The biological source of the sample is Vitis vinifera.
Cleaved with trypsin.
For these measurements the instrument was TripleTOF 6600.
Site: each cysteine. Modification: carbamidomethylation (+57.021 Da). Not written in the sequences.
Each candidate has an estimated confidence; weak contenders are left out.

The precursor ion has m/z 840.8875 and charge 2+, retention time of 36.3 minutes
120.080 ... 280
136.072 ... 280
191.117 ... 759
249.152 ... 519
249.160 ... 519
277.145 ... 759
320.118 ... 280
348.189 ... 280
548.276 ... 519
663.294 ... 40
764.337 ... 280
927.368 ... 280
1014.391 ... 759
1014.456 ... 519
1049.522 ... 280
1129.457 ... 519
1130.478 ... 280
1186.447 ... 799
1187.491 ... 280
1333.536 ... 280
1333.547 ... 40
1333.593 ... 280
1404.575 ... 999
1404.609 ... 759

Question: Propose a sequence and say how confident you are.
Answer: IYAFGDSYTDTGNTR
Match probability: 90%
Also possible: n/a

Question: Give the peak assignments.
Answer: 120.080: Imm-F; 136.072: Imm-Y; 249.160: a2; 277.145: b2; 320.118: int. FGD; 348.189: b3; 548.276: y5; 663.294: y6; 764.337: y7; 927.368: y8; 1014.456: y9; 1129.457: y10; 1130.478: y10 iso1; 1186.447: y11; 1333.547: y12; 1404.609: y13

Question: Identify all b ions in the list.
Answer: b2 and b3.

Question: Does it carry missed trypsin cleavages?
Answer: Missed cleavages: none.

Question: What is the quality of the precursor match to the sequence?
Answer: Using the theoretical m/z of 840.8786, one obtains an error of +10.5 ppm.